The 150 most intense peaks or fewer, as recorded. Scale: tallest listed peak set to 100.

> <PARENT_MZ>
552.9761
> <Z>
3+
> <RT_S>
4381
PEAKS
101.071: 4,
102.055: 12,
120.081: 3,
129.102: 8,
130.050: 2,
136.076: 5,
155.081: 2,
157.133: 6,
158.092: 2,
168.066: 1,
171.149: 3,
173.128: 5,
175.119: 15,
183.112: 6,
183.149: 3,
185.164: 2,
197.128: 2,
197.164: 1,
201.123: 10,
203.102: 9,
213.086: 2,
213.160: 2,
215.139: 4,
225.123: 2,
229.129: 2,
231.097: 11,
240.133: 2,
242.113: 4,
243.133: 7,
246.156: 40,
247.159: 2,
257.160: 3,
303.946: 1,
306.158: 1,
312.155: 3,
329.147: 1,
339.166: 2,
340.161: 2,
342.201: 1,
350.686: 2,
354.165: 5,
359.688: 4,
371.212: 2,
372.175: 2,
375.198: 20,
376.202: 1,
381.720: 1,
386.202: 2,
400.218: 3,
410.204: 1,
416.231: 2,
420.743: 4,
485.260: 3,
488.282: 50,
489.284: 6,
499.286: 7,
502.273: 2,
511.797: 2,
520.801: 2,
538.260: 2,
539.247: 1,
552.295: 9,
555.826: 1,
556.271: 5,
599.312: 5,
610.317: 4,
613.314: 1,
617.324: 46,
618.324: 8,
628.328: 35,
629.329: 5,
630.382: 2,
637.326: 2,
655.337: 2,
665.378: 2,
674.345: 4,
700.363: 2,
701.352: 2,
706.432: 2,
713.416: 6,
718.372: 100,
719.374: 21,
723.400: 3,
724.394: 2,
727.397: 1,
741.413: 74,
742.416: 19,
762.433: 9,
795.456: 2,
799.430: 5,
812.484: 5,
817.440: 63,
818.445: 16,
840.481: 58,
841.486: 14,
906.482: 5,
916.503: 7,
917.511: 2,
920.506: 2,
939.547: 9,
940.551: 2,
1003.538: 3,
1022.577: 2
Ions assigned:
y1 175.119
y2 246.156
y3 375.198
y4 488.282
y5 617.324
y6 718.372
y6(2+) 359.688
y7 817.440
y8 916.503
b2 257.160
b3 386.202
b4 499.286
b5 628.328
b6 741.413
b6(2+) 371.212
b7 840.481
b7(2+) 420.743
b8 939.547
b9(2+) 520.801
y1-NH3 158.092
y2-NH3 229.129
y5-H2O 599.312
y6-H2O 700.363
y6-H2O(2+) 350.686
y7-H2O 799.430
y7-H2O(2+) 400.218
b2-NH3 240.133
b2-H2O(2+) 120.081
b5-H2O 610.317
b5-NH3(2+) 306.158
b6-H2O 723.400
b9-H2O 1022.577
b9-H2O(2+) 511.797
a6 713.416
a7 812.484
internal VT-CO 173.128
internal VT-H2O 183.112
internal LV-CO 185.164
internal VT 201.123
internal TE-CO 203.102
internal TE-H2O 213.086
internal LV 213.160
internal EL-CO 215.139
internal EL-H2O 225.123
internal TE 231.097
internal EL 243.133
internal ELV 342.201
internal ELE-H2O 354.165
internal ELE 372.175
internal ELEL 485.260
immonium Q 101.071
immonium E 102.055
y2+i 247.159
y3+i 376.202
y4+i 489.284
y5+i 618.324
b5+i 629.329
y6+i 719.374
b6+i 742.416
y7+i 818.445
b7+i 841.486
y8+i 917.511
b8+i 940.551
Proposed sequence: KQELELVVTELEAR - 99%
Precursor mass error: -1.8 ppm | Bonds covered: 12 of 13 | Protein: Myosin-14 (Myh14, Q6URW6) | Residues: 938-951 | Neutral mass: 1655.906 Da | Order not shown by the fragments: K1-Q2
Another precursor seems to contribute: QVQAEVPGSPIFVMR, 3+, precursor 553.29. Ions: y4 552.295, b5 556.271, b6 655.337, y5 665.378, y6 762.433, y8 906.482, y9 1003.538

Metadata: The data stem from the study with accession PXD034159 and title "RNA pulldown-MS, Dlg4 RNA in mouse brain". The sample is from Mus musculus. Experimental condition: material: brain lysate; extract: RNA pulldown eluate (biotin elution). Cleavage enzyme: trypsin. The spectra were recorded on Q Exactive HF.